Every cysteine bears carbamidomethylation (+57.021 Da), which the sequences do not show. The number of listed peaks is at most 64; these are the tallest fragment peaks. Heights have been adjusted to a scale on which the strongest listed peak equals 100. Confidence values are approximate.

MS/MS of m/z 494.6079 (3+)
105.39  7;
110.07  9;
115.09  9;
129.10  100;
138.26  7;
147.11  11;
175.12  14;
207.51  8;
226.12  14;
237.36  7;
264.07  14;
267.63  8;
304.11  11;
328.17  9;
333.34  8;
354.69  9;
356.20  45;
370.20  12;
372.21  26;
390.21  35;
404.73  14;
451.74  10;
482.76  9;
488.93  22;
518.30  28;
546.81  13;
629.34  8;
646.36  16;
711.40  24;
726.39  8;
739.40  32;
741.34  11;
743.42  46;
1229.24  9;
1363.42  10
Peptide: GGGRKPWPQKGTGR, 90%
Modified residues: none; Theoretical neutral mass: 1480.8011 Da; Protein match: Large ribosomal subunit protein uL4m (MRPL4, Q9BYD3); Protein positions: 122-135; Species: Homo sapiens; Stretches of unproven order: G1-R4, K5-W7, G11-G13
Identified fragments: 175.12 y1+ | 226.12 int PQ | 328.17 b4+ | 370.20 b7++ | 372.21 y7++ | 390.21 y4+ | 482.76 b9++ | 488.93 p-NH3+++ | 518.30 y5+ | 546.81 b10++ | 629.34 y6-NH3+ | 646.36 y6+ | 711.40 a7+ | 726.39 y7-NH3+ | 739.40 b7+ | 743.42 y7+

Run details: The study covers Homo sapiens and Mus musculus. Proteins were cut into peptides with trypsin. Data acquired on Q Exactive.